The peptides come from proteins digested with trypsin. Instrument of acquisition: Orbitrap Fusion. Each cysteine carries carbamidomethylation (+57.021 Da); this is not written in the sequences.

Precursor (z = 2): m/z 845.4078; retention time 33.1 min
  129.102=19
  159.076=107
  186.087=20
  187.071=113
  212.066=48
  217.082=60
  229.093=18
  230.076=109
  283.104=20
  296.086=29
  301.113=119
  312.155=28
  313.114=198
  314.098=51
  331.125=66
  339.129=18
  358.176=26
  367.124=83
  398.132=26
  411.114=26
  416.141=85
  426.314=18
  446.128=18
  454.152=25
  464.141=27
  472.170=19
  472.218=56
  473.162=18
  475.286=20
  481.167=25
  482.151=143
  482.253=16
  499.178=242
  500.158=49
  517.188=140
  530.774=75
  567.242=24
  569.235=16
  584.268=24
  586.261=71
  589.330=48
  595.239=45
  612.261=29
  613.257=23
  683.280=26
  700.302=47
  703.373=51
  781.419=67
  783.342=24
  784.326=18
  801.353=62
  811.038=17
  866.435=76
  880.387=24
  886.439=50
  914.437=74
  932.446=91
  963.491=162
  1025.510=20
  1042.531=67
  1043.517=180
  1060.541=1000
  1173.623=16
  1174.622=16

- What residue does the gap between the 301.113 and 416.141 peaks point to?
  gap=115.028; residue=aspartate (D); residue mass=115.027

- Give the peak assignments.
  {"475.29": "y4", "589.33": "y5 +N", "703.37": "y6 +N", "866.44": "y7 +Y", "963.49": "y8 +P", "482.25": "y8(2+)", "1060.54": "y9 +P", "530.77": "y9(2+)", "1173.62": "y10 +I", "187.07": "b2 +DA", "301.11": "b3 +N", "416.14": "b4 +D", "517.19": "b5 +T", "129.10": "y1-18", "1042.53": "y9-18", "1043.52": "y9-17", "283.10": "b3-18", "398.13": "b4-18", "499.18": "b5-18", "500.16": "b5-17", "612.26": "b6-18", "159.08": "a2", "186.09": "AN internal", "217.08": "DT internal", "229.09": "NN internal", "230.08": "ND internal", "313.11": "NDT-18 internal", "331.13": "NDT internal", "358.18": "PPY internal", "472.22": "PPYN internal", "586.26": "PPYNN internal", "700.30": "PPYNNN internal", "1174.62": "y10 13C"}

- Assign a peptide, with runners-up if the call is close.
  DANDTIPPYNNNTLK
Chance of being right: 0.99

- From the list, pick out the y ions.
  y4, y5, y6, y7, y8, y9 and y10.

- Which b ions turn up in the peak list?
  b2, b3, b4 and b5.

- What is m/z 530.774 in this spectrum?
  Peak m/z 530.774 -> y9(2+): the last 9 residues (PPYNNNTLK), charge 2+.